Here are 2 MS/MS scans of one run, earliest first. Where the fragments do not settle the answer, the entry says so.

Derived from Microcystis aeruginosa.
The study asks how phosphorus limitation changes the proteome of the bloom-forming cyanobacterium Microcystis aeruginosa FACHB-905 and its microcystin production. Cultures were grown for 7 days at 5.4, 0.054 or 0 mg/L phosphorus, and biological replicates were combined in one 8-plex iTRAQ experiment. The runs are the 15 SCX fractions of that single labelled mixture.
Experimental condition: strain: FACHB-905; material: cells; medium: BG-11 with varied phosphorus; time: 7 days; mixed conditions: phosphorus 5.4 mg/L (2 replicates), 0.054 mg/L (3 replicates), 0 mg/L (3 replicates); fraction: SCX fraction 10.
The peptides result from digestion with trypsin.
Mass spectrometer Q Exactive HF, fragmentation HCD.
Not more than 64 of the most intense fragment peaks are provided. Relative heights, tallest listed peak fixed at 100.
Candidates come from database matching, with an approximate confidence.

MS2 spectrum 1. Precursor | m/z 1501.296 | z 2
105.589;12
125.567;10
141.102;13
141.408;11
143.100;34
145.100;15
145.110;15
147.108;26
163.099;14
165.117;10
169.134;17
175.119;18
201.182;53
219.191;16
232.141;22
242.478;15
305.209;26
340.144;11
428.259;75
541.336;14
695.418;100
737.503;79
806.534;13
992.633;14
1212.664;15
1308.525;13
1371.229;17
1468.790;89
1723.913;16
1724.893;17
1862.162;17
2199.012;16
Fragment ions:
175.12	y1 +R
232.14	y2 +G
428.26	y4 +PV
541.34	y5 +I
737.50	b1 +[iTRAQ8plex]-K[iTRAQ8plex]
1212.66	b5
806.53	b2-18
1724.89	b10-18
305.21	intact tag
Call: [iTRAQ8plex]-K[iTRAQ8plex]SVC[Carbamidomethyl]EPM[Oxidation]QTGITAIDAMIPVGR selected as M+3 40%; [iTRAQ8plex]-K[iTRAQ8plex]SVC[Carbamidomethyl]EPMQTGITAIDAM[Oxidation]IPVGR selected as M+3 25%; [iTRAQ8plex]-K[iTRAQ8plex]SVC[Carbamidomethyl]EPM[Oxidation]Q[Deamidated]TGITAIDAMIPVGR selected as M+2 20%; something else 15%

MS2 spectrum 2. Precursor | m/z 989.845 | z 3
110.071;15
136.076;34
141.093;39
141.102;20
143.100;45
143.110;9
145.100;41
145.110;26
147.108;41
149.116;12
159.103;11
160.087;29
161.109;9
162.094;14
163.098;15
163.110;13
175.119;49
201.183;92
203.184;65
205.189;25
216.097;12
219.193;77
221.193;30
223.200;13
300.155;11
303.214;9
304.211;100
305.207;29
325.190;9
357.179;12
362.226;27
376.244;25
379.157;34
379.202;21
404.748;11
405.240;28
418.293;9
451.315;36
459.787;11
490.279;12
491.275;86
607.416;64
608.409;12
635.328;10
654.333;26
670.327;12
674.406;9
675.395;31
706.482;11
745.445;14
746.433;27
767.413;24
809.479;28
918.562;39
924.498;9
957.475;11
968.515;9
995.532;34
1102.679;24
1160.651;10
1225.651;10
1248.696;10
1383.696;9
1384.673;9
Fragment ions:
175.12	y1 +R
607.42	y2 +K[iTRAQ8plex]
304.21	y2^2+
809.48	y4 +SN[Deamidated]
405.24	y4^2+
924.50	y5 +D
995.53	y6 +A
362.23	b1 +[iTRAQ8plex]-G
491.28	b2 +E
654.33	b3 +Y
767.41	b4 +L
1384.67	b10
300.16	int. LDA
136.08	imm Y
Call: [iTRAQ8plex]-GEYLSSSQLDALSAM[Oxidation]VADSN[Deamidated]K[iTRAQ8plex]R 90%
Theoretical neutral mass: 2966.5116 Da | Bonds covered: 10 of 21